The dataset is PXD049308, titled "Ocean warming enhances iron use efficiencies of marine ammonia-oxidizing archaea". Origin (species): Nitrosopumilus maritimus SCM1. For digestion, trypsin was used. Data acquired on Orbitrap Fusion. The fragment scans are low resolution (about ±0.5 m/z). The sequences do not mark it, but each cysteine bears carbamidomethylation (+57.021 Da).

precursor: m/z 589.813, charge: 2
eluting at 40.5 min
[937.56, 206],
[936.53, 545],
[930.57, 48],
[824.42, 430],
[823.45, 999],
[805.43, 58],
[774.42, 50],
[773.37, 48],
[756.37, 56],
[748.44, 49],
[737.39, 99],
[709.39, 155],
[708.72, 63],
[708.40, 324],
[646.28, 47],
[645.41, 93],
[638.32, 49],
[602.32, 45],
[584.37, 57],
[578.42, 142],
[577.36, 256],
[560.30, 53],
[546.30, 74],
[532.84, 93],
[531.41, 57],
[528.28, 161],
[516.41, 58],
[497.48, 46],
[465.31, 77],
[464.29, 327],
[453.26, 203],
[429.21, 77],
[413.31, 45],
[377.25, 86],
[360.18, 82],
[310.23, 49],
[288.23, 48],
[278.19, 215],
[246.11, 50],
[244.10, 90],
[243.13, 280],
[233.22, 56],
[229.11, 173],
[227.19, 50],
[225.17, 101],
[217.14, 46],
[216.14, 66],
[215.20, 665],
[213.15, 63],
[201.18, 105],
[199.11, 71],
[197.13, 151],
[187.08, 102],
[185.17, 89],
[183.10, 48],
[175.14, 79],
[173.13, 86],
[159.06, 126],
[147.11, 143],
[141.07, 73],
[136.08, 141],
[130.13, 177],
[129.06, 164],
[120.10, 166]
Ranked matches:
* ELIDMISVMK (prob. 99%)
PTMs: none
Molecular formula: C51H91N11O16S2
Intensity explained: 62%
Bonds covered: 8 of 9
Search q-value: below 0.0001
Protein: NACHT domain-containing protein (Nmar_1472, A9A4R4)
Position in protein: 612-621
Organism: Nitrosopumilus maritimus
Measured neutral mass: 1177.611 Da
Order not shown by the fragments: E1-L2
Fragment annotation:
147.11 y1+
278.19 y2+
377.25 y3+
464.29 y4+
577.36 y5+
708.40 y6+
823.45 y7+
936.53 y8+
243.13 b2+
602.32 b5+
129.06 y1-H2O+
130.13 y1-NH3+
360.18 y3-NH3+
560.30 y5-NH3+
805.43 y7-H2O+
225.17 b2-H2O+
453.26 b4-H2O+
584.37 b5-H2O+
215.20 a2+
774.42 a7+
465.31 y4+ isotope
824.42 y7+ isotope
937.56 y8+ isotope